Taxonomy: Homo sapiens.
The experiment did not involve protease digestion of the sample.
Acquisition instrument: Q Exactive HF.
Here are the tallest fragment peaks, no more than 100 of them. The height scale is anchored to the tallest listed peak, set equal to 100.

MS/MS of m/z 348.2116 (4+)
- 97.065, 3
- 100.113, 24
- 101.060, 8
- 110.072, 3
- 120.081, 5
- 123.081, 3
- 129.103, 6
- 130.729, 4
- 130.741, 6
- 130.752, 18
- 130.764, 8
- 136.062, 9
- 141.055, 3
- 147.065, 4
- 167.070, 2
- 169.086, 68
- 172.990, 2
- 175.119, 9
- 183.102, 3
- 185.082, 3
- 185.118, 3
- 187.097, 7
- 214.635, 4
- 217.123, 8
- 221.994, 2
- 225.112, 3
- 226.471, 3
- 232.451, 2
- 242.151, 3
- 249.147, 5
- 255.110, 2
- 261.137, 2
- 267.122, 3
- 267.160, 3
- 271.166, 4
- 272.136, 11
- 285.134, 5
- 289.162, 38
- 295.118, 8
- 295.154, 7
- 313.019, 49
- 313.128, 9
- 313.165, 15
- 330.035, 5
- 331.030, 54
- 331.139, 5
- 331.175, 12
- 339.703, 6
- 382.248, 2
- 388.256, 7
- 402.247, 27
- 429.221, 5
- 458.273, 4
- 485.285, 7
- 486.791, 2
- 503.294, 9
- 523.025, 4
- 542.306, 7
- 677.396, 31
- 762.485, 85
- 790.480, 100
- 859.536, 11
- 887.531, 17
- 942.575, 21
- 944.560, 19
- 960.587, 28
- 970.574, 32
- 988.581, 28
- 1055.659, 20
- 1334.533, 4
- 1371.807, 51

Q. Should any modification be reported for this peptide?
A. Modifications to report: none.

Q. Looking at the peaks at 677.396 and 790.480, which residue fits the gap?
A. A difference of 113.084 is observed; it matches leucine or isoleucine (L/I), residue mass 113.084.

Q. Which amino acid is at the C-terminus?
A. Arginine (R).

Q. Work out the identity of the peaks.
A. {"y1 +R": 175.119, "y2 +N": 289.162, "y3 +I": 402.247, "y4 +T": 503.294, "b5": 677.396, "b5^3": 226.471, "b6 +L": 790.480, "b7 +P": 887.531, "b8 +T": 988.581, "y2-NH3": 272.136, "y4-H2O": 485.285, "b8-H2O": 970.574, "a6": 762.485, "a7": 859.536, "a8": 960.587, "imm H": 110.072}

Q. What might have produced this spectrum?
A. HRLRNLPTINR
Match probability: 99%

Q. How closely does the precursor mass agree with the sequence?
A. Compared with the calculated m/z (348.2101), the error amounts to +4.3 ppm.